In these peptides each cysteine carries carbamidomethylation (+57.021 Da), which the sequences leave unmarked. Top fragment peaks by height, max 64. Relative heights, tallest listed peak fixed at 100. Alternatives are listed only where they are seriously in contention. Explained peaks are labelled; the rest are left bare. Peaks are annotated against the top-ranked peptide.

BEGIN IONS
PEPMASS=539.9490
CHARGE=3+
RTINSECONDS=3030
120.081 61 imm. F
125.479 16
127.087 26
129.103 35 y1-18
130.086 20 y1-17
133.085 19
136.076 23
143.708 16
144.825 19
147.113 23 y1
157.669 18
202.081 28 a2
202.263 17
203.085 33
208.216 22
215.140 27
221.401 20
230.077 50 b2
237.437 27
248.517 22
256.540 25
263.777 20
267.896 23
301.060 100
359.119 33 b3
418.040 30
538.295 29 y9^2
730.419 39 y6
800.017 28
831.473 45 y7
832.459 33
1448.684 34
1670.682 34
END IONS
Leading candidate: NDEIAMLTSLHVFK
P(correct): 0.90
Theoretical neutral mass: 1616.8232 Da
Precursor mass error: +1.2 ppm
Bonds covered: 6 of 13
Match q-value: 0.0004
Observed mass: 1616.825 Da
Order not fixed by the main ion series: N1-D2, I4-A5, M6-L7, S9-F13

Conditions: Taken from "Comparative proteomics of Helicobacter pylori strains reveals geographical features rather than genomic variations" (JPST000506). Digest: trypsin.